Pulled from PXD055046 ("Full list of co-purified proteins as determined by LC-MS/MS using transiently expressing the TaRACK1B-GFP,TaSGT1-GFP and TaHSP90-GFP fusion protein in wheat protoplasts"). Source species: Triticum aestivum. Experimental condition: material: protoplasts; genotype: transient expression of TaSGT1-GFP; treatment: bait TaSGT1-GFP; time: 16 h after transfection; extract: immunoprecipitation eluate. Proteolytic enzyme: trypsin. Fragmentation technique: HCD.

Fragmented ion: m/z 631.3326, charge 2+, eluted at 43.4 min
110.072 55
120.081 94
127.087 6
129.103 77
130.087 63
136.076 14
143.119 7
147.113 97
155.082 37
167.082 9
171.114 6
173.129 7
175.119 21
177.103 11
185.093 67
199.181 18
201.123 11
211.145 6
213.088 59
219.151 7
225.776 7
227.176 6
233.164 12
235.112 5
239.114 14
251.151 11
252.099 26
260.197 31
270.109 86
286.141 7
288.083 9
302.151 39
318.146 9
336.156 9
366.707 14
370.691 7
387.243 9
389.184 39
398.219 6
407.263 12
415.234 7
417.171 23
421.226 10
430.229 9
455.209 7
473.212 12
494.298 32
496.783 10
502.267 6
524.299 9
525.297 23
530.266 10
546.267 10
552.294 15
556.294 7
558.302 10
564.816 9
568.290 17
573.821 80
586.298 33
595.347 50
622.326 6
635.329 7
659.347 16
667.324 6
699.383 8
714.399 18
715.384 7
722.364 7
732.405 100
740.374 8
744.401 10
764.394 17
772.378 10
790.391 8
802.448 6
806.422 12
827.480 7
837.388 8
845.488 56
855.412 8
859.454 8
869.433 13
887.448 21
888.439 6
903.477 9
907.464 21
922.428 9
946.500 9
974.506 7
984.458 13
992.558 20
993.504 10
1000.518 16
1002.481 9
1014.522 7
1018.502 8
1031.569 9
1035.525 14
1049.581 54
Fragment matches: 147.11 -> y1+, 260.20 -> y2+, 407.26 -> y3+, 494.30 -> y4+, 595.35 -> y5+, 732.41 -> y6+, 366.71 -> y6++, 845.49 -> y7+, 992.56 -> y8+, 496.78 -> y8++, 1049.58 -> y9+, 525.30 -> y9++, 573.82 -> y10++, 213.09 -> b2+, 270.11 -> b3+, 530.27 -> b5+, 667.32 -> b6+, 129.10 -> y1-H2O+, 130.09 -> y1-NH3+, 714.40 -> y6-H2O+, 715.38 -> y6-NH3+, 827.48 -> y7-H2O+, 1031.57 -> y9-H2O+, 564.82 -> y10-H2O++, 252.10 -> b3-H2O+, 837.39 -> b8-H2O+, 984.46 -> b9-H2O+, 185.09 -> a2+, 502.27 -> a5+, 622.33 -> precursor-H2O++, 127.09 -> internal-PG-CO, 155.08 -> internal-PG, 239.11 -> internal-HT, 251.15 -> internal-IH, 302.15 -> internal-PGF, 318.15 -> internal-TSF-H2O, 336.16 -> internal-TSF, 398.22 -> internal-FIH, 415.23 -> internal-PGFI, 473.21 -> internal-HTSF, 552.29 -> internal-PGFIH, 110.07 -> imm. H, 120.08 -> imm. F
ID: DPGFIHTSFLK
Estimated probability: 99%
PTMs: none | Molecular formula: C60H88N14O16 | Monoisotopic mass: 1260.6503 Da | Mass error: +0.3 ppm | Bonds covered: 10 of 10 | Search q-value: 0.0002 | Residues the ladder does not order: none